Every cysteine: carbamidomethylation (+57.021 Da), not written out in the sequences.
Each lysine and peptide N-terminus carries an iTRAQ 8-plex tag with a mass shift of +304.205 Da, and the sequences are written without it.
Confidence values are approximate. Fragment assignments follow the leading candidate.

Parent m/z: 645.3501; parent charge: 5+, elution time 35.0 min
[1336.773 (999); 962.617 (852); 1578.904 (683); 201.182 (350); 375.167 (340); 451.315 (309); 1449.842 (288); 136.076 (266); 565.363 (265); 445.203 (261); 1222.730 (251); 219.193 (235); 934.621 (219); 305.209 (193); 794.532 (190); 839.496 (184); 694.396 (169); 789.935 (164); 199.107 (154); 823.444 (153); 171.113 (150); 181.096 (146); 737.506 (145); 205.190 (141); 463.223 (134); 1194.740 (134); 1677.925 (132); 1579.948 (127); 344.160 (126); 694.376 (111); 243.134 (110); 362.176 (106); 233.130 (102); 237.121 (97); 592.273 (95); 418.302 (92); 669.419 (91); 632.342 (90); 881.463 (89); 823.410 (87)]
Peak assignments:
451.32 y1
565.36 y2
694.40 y3
823.44 y4
737.51 b1
794.53 b2
962.62 b4
1222.73 b6
1336.77 b7
1449.84 b8
1578.90 b9
839.50 b10++
934.62 a4
1194.74 a6
171.11 internal PT-CO
181.10 internal PT-H2O
199.11 internal PT
243.13 internal LE
375.17 internal PYN
136.08 imm(Y)
305.21 intact tag
Candidates:
#1 KGPAPYNLEVPTYTFLEENK, secure
Molecular formula: C128[13C]21H232N33[15N]3O42 | Calculated mass: 3221.7740 Da | Share of listed intensity explained: 70% | Bonds covered: 12 of 19 | Neutral mass: 3221.714 Da

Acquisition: The sample was taken from Arachis hypogaea. Recorded for this sample: run type: fraction series; material: shell; extract: high-pH reversed-phase peptide fraction; itraq channels: mixed treatment conditions. Digestion: trypsin. MS used: TripleTOF 5600.